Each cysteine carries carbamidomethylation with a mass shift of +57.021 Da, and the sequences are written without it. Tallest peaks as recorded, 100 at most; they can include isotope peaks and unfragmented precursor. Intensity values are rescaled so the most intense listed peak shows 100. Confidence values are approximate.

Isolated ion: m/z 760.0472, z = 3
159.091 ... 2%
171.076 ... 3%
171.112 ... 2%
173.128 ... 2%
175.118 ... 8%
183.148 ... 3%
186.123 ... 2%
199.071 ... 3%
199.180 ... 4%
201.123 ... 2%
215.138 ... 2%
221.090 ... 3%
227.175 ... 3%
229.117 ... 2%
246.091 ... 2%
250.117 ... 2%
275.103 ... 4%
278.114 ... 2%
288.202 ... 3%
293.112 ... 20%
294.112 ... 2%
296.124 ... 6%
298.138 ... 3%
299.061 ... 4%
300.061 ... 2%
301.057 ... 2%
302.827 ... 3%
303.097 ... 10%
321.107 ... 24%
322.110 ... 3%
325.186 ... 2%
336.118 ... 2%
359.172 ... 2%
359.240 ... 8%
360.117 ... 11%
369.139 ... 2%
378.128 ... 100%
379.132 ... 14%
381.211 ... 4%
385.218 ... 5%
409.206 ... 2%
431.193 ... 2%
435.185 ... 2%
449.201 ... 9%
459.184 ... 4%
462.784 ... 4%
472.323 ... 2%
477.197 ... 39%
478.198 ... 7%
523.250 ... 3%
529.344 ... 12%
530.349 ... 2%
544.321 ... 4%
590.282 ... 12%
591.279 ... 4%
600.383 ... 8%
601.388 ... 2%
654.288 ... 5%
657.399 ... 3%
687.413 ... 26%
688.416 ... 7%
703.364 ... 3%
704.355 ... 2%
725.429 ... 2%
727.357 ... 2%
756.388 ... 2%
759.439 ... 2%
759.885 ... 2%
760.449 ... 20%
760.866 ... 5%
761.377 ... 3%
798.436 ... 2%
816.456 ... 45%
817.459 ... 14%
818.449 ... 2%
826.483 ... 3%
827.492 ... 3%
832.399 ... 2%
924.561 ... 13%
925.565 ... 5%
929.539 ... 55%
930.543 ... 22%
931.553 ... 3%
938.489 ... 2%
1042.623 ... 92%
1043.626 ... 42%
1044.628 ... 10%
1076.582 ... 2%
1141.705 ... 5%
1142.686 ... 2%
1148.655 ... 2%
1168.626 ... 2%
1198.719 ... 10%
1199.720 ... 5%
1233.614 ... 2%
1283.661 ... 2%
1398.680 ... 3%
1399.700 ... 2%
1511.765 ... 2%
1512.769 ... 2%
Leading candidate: [+26.0157]-DGPLNMILDDGGDLTNLIHTK
Confidence: 0.35
Also possible: another sequence or form (prob. 0.65)
Measured neutral mass: 2277.120 Da
Ion assignments: b3 at 296.12; b6 at 654.29; y3 at 385.22; a4 at 381.21; y7 at 826.48; b2 at 199.07; b5 at 523.25; y13 at 1398.68; a2 at 171.08; y7 13C at 827.49; y12 at 1283.66; y14 at 1511.77; b4 at 409.21; y6 at 725.43; y11 at 1168.63; y14 13C at 1512.77; b3-H2O at 278.11; y14^2+ at 756.39

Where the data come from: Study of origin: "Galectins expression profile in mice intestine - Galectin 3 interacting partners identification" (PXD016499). The sample derives from Mus musculus. Sample details: strain: C57BL/6; material: jejunum enterocytes. Digestion was done with trypsin. Spectra were acquired by HCD fragmentation.